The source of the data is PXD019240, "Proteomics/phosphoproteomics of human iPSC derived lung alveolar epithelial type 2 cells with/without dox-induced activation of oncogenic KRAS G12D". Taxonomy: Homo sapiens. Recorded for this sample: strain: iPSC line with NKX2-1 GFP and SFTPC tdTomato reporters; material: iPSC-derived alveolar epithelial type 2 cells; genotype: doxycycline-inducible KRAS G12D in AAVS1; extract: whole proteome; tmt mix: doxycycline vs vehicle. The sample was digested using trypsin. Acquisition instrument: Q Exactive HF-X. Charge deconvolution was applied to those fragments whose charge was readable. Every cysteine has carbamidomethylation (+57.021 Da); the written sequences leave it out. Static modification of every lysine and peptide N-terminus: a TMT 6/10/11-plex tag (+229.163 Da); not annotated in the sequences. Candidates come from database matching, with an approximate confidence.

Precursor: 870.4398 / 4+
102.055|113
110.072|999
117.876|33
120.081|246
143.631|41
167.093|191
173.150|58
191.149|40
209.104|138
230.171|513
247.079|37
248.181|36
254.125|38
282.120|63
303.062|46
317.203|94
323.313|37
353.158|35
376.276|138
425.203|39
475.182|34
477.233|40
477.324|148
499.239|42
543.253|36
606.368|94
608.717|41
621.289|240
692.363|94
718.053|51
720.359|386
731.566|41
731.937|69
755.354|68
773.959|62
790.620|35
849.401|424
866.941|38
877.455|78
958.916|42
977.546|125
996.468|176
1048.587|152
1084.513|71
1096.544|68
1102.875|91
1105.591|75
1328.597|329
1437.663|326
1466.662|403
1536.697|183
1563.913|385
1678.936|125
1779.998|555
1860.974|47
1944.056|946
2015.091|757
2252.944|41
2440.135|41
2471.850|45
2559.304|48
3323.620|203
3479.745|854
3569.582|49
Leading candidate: SCSGVEFSTSGHAYTDTGKASGNLETK 99%
Molecular formula: C139[13C]12H239N36[15N]3O52S; Monoisotopic mass: 3477.7291 Da; Precursor mass error: +0.3 ppm; Explained intensity: 54%; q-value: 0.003; From protein: Non-selective voltage-gated ion channel VDAC3 (VDAC3, Q9Y277); Order not fixed by the main ion series: S3-G4, S8-G11, H12-A13, G18-K19, S21-L24
Peak annotations: 376.276 y1, 477.324 y2, 606.368 y3, 977.546 y7, 1048.587 y8, 731.937 y10^2, 1563.913 y11, 1678.936 y12, 1779.998 y13, 877.455 y21^3, 317.203 b1, 477.233 b2, 621.289 b4, 720.359 b5, 849.401 b6, 996.468 b7, 1328.597 b11, 1536.697 b13, 692.363 a5, 209.104 internal-HA, 282.120 internal-SGH, 353.158 internal-SGHA, 102.055 immonium E, 110.072 immonium H, 120.081 immonium F, 230.171 whole tag